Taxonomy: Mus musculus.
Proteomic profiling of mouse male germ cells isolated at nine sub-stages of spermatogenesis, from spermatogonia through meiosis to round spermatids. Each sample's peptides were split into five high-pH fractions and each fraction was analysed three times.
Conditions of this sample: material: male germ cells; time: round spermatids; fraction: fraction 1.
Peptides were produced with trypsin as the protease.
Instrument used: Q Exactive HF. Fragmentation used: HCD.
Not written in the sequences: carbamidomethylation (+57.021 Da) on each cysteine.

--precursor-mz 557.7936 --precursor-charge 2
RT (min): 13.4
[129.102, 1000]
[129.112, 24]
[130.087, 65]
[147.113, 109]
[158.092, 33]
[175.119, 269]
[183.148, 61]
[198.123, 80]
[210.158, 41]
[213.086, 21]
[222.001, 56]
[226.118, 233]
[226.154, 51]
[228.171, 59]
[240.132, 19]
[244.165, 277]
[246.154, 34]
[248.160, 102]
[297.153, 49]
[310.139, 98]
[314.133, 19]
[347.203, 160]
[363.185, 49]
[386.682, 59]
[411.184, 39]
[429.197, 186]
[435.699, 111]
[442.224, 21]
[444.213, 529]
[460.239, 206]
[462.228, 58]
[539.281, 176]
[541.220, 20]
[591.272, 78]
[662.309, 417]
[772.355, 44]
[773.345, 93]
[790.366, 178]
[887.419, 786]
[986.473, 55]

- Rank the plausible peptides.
  1) KVPQAEDTAR (very strong)

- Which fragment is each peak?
  175.119 y1, 246.154 y2, 347.203 y3, 462.228 y4, 591.272 y5, 662.309 y6, 790.366 y7, 887.419 y8, 444.213 y8 2+, 228.171 b2, 158.092 y1-NH3, 772.355 y7-H2O, 773.345 y7-NH3, 386.682 y7-H2O 2+, 435.699 y8-NH3 2+, 210.158 b2-H2O, 198.123 internal PQ-CO, 226.118 internal PQ, 297.153 internal PQA, 541.220 internal PQAED, 129.112 imm(R)

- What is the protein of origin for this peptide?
  MAD2L1-binding protein (Mad2l1bp, Q9DCX1), residues 103 to 112.

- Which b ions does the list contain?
  b2.

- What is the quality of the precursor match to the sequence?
  Calculation gives m/z 557.7962, hence an error of -4.7 ppm.